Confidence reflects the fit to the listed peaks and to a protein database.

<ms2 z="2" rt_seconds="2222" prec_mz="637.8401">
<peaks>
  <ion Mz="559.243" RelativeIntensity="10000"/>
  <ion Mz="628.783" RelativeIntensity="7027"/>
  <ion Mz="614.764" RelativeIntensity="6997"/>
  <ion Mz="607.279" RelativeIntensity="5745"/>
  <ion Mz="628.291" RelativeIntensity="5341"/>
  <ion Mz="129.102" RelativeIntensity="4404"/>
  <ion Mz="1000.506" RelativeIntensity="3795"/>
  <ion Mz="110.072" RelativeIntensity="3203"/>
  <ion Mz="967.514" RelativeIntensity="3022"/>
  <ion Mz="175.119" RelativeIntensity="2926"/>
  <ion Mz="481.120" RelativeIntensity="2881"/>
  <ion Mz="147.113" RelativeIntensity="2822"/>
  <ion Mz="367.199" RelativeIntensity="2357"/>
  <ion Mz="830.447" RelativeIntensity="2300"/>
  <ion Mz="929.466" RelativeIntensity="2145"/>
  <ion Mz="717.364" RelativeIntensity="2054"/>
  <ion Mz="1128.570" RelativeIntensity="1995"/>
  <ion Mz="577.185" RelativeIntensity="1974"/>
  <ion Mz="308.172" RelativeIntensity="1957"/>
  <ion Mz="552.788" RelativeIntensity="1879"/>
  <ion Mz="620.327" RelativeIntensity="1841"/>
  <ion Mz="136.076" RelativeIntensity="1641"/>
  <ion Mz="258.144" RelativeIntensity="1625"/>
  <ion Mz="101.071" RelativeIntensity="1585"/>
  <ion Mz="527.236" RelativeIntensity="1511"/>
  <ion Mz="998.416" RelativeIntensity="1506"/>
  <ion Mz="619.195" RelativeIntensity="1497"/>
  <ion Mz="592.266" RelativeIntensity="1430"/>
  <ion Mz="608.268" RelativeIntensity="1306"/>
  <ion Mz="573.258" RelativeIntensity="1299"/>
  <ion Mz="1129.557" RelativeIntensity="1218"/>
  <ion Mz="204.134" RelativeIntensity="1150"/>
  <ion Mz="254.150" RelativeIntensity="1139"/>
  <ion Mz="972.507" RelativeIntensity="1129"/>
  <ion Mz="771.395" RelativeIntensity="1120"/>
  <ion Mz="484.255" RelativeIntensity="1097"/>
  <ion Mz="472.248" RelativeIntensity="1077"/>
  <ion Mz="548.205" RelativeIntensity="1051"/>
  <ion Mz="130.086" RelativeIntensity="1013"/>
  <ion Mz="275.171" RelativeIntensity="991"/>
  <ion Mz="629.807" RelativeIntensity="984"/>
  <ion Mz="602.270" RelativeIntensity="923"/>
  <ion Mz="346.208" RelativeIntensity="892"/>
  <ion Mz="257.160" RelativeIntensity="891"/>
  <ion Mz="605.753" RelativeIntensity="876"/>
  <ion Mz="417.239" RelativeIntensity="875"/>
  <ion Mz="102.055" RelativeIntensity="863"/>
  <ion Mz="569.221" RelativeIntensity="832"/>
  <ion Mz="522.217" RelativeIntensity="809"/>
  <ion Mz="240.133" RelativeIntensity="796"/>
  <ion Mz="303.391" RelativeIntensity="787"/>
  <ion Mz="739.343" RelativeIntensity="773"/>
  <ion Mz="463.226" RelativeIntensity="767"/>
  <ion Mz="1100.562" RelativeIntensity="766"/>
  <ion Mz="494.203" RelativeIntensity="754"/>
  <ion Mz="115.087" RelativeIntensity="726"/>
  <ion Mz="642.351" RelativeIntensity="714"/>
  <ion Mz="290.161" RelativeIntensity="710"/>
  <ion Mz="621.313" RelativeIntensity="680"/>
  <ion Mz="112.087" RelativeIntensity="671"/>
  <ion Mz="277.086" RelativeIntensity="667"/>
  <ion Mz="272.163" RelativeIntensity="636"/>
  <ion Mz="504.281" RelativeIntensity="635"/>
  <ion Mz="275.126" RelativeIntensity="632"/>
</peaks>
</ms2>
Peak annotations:
ion	m/z
imm Q	101.071
imm E	102.055
imm R-17	112.087
y1-18	129.102
y1-17	130.086
y1	147.113
y2-18	257.160
y2-17	258.144
y2	275.171
y3	346.208
y4	417.239
b4	472.248
y5	504.281
b6	642.351
b7	771.395
b9	929.466
a10	972.507
b10	1000.506
a11	1100.562
b11	1128.570
Ranked matches:
1. LRSDAVESAAQK - very strong, 99%
Modifications: none
Intensity explained: 25%
Backbone bonds with an ion: 7 of 11
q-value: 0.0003
Protein match: Probable RNA polymerase II nuclear localization protein SLC7A6OS (SLC7A6OS, Q96CW6)
Protein positions: 30-41
Protein's organism: Homo sapiens
Observed mass: 1273.666 Da
Residues the ladder does not order: L1-D4, A5-V6

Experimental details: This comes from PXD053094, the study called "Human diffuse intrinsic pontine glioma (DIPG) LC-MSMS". Sampled organism(s): Homo sapiens. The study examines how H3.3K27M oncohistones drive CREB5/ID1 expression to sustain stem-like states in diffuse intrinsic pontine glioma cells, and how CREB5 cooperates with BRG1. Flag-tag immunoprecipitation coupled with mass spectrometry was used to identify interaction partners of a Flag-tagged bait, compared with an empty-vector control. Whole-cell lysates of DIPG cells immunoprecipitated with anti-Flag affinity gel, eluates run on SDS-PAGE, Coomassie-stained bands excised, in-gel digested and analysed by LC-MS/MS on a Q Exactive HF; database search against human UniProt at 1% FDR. Recorded for this sample: material: anti-Flag immunoprecipitate from whole-cell lysate; extract: Flag affinity pull-down, SDS-PAGE gel bands. The protease used was trypsin. The fragmentation method was HCD, and the measurements were made on Q Exactive HF.